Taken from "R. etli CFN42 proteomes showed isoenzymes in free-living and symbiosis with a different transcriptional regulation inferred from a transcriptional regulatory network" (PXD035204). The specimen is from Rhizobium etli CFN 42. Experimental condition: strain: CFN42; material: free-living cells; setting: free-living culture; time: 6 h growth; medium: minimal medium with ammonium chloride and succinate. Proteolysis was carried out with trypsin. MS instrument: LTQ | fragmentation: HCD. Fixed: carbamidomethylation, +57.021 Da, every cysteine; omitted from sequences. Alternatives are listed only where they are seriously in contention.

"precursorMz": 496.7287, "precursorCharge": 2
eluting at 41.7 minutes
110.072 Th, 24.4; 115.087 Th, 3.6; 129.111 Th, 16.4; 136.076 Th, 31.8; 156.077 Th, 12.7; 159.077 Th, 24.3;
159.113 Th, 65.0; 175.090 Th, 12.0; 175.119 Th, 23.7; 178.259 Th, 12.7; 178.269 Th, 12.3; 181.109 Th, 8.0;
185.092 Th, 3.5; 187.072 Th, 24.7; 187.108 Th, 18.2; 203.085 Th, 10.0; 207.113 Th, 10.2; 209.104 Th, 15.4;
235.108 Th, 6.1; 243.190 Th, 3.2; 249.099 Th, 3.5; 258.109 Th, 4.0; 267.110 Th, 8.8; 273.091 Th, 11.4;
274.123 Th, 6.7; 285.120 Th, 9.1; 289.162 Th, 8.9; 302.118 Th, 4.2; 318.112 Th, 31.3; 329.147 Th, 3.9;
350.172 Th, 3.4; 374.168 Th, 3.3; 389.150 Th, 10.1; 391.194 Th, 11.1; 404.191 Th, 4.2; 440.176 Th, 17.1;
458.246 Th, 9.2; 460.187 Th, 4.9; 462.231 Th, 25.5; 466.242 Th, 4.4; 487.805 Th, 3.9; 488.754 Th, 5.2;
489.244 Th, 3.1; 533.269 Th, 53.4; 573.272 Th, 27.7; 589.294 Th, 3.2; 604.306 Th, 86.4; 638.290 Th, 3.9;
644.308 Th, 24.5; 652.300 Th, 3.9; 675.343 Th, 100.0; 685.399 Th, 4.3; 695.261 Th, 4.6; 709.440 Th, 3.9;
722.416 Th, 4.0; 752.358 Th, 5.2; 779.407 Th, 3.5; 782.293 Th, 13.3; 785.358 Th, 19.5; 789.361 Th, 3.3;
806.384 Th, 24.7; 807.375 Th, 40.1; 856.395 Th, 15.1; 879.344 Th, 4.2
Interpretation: DAMAAAASER
Assignment confidence: 99%
Alternatives: -
Molecular formula: C38H65N13O16S
Mass error: +3.6 ppm
Explained intensity: 46%
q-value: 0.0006
Protein match: Peptidyl-dipeptidase Dcp protein (dcp, Q2K3C4)
Organism: Rhizobium etli
Observed mass: 991.443 Da
Order not shown by the fragments: D1-A2, S8-E9
Ion assignments: 159.077 -> a2, 175.090 -> int(AM-CO), 175.119 -> y1, 187.072 -> b2, 203.085 -> int(AM), 274.123 -> int(AMA), 318.112 -> b3, 374.168 -> y3-NH3, 389.150 -> b4, 391.194 -> y3, 460.187 -> b5, 462.231 -> y4, 533.269 -> y5, 604.306 -> y6, 675.343 -> y7, 789.361 -> y8-NH3, 806.384 -> y8